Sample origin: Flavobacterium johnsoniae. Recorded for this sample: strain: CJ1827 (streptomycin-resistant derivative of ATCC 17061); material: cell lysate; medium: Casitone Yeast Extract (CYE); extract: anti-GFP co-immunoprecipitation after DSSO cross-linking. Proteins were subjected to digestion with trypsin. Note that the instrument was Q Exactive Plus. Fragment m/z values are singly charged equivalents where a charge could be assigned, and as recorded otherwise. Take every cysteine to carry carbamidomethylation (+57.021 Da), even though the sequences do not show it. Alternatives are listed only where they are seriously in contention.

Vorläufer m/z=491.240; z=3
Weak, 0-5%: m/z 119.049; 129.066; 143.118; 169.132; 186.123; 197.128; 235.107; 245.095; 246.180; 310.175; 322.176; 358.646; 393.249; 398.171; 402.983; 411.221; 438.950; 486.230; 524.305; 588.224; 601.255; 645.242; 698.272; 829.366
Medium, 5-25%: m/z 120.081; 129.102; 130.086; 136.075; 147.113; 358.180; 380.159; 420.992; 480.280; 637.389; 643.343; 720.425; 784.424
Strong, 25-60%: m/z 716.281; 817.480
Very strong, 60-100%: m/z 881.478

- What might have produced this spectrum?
    AGGKGDDDIYSFVK | 99%

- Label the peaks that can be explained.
  imm(F) (120.081), b2 (129.066), y1-H2O (129.102), y1-NH3 (130.086), imm(Y) (136.075), y1 (147.113), internal GK (186.123), y3++ (197.128), b6-NH3++ (235.107), y2 (246.180), y5++ (322.176), b8++ (358.646), internal YSF-H2O (380.159), y3 (393.249), internal YSF (398.171), y4 (480.280), b6 (486.230), b7 (601.255), y5 (643.343), b8-H2O (698.272), b8 (716.281), b9 (829.366)

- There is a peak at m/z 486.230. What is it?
  The peak at m/z 486.230 is assigned to b6, which represents the first 6 residues (AGGKGD), charge 1+.

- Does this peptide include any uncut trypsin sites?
  No cut occurred after K4, so the count is 1.